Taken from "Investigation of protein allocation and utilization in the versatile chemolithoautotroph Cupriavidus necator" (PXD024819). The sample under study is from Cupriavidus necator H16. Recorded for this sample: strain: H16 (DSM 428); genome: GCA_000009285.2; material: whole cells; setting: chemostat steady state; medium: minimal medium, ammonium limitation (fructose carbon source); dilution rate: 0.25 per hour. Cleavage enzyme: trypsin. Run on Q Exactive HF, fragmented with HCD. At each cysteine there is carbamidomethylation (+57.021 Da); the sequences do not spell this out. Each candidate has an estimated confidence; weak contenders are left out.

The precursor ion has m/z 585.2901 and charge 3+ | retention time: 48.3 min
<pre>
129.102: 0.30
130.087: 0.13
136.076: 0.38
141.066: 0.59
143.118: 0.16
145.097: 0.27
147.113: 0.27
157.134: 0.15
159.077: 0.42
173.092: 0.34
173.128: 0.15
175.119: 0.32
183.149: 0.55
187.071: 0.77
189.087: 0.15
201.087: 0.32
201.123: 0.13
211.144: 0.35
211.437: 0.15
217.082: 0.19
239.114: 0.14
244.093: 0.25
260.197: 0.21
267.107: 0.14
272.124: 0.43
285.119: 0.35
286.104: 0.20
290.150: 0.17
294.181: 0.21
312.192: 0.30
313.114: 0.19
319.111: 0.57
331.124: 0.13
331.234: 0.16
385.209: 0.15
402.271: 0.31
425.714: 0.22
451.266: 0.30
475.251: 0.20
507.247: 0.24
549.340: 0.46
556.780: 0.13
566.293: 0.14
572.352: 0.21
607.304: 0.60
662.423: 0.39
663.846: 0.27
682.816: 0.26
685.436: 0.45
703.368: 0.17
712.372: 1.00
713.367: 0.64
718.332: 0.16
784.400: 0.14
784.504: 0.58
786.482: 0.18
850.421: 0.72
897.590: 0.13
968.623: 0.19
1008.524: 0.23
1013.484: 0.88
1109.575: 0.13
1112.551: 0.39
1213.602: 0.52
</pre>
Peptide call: ADGSPLTVYHFDLYR (prob. 99%)
Modified residues: none | Monoisotopic mass: 1752.8471 Da | Error: +0.8 ppm | Explained intensity: 53% | Cleavages seen: 12 of 14 | Protein: tRNA threonylcarbamoyladenosine biosynthesis protein TsaE (tsaE, Q0KE27) | Location: 81-95 | Observed mass: 1752.848 Da | Order taken from the database: A1-D2, L13-Y14
Peak assignments: 712.372 [y11++], 1013.484 [y7], 187.071 [b2], 850.421 [y6], 713.367 [y5], 607.304 [y9++], 183.149 [int PL-CO], 1213.602 [y9], 159.077 [a2], 1112.551 [y8], 136.076 [Y immonium], 211.144 [int PL], 175.119 [y1], 451.266 [y3], 312.192 [int PLT], 663.846 [y10++], 244.093 [b3], 507.247 [y7++], 425.714 [y6++], 294.181 [int PLT-H2O], 313.114 [b4-H2O], 703.368 [y11-H2O++], 173.128 [int TV-CO], 566.293 [y4], 784.400 [y13++], 556.780 [y8++], 331.124 [b4], 201.123 [int TV]